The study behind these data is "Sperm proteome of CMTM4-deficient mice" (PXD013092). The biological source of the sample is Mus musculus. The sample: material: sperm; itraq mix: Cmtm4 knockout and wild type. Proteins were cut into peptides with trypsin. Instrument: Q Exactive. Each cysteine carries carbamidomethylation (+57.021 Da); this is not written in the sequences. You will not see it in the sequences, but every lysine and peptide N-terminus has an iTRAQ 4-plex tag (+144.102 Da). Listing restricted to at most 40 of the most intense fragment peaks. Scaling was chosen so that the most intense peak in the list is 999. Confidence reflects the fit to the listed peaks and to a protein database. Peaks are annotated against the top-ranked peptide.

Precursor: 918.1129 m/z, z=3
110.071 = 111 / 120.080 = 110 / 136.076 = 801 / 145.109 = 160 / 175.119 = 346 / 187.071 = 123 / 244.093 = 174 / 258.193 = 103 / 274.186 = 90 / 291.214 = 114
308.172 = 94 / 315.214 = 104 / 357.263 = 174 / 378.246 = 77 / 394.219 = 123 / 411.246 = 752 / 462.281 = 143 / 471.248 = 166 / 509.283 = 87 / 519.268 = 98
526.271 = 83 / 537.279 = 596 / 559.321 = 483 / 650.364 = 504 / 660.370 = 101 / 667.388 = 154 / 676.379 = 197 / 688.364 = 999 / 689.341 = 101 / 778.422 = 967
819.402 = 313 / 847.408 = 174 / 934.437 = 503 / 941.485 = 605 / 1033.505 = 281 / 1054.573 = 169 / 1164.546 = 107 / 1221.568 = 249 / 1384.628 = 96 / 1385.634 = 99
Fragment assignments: 175.119 -> y1, 274.186 -> y2, 411.246 -> y3, 526.271 -> y4, 689.341 -> y5, 847.408 -> y7, 934.437 -> y8, 1033.505 -> y9, 1164.546 -> y10, 1221.568 -> y11, 1384.628 -> y12, 308.172 -> b1, 537.279 -> b3, 650.364 -> b4, 778.422 -> b5, 941.485 -> b6, 1054.573 -> b7, 394.219 -> y3-NH3, 519.268 -> b3-H2O, 509.283 -> a3, 187.071 -> int GE, 244.093 -> int GEG, 110.071 -> imm. H, 136.076 -> imm. Y, 145.109 -> intact tag, 1385.634 -> y12 13C
Candidates, best first:
* YTQLQYIGEGAYGMVSSAYDHVR (prob. 99%)
Molecular formula: C120[13C]3H182N31[15N]O38S; Mass error: +3.1 ppm; Explained intensity: 70%; Protein: Mitogen-activated protein kinase 3 (Mapk3, Q63844); Taxon: Mus musculus; Neutral mass: 2751.317 Da; Residues the ladder does not order: T2-Q3, G8-A11, S17-A18